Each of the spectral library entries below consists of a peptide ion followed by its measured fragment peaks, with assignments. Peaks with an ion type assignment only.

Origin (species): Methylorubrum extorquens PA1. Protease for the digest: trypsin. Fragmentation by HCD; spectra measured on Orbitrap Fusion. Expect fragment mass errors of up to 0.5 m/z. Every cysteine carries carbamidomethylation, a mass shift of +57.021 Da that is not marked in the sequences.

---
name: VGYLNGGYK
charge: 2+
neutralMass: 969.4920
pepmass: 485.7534
peakList:
- [129.2, 597, "a2"]
- [136.2, 1000, "imm Y"]
- [147.2, 201, "y1"]
- [157.0, 438, "b2"]
- [424.2, 139, "y4"]
- [538.4, 573, "y5"]
- [651.5, 453, "y6"]
- [814.4, 212, "y7"]
- [871.5, 588, "y8"]
P(correct): 99%

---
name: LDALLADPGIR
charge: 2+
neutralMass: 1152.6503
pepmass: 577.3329
peakList:
- [157.1, 75, "y1-H2O"]
- [175.0, 220, "y1"]
- [201.2, 63, "a2"]
- [229.1, 204, "b2"]
- [300.1, 522, "b3"]
- [385.3, 87, "a4"]
- [413.2, 152, "b4"]
- [442.2, 1000, "y4"]
- [443.3, 149, "y4 iso1"]
- [557.4, 101, "y5"]
- [628.4, 212, "y6"]
- [741.5, 342, "y7"]
- [742.6, 98, "y7 iso1"]
- [854.7, 92, "y8"]
P(correct): 99%

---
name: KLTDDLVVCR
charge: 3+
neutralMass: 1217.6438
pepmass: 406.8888
peakList:
- [175.1, 283, "y1"]
- [242.2, 45, "b2"]
- [318.1, 139, "y2-NH3"]
- [335.1, 332, "y2"]
- [343.2, 104, "b3"]
- [417.2, 64, "y3-NH3"]
- [434.2, 1000, "y3"]
- [435.2, 186, "y3 iso1"]
- [458.3, 77, "b4"]
- [533.3, 343, "y4"]
- [534.2, 101, "y4 iso1"]
- [573.3, 280, "b5"]
- [574.3, 91, "b5 iso1"]
- [668.4, 37, "b6-H2O"]
- [686.4, 197, "b6"]
- [687.4, 97, "b6 iso1"]
P(correct): 99%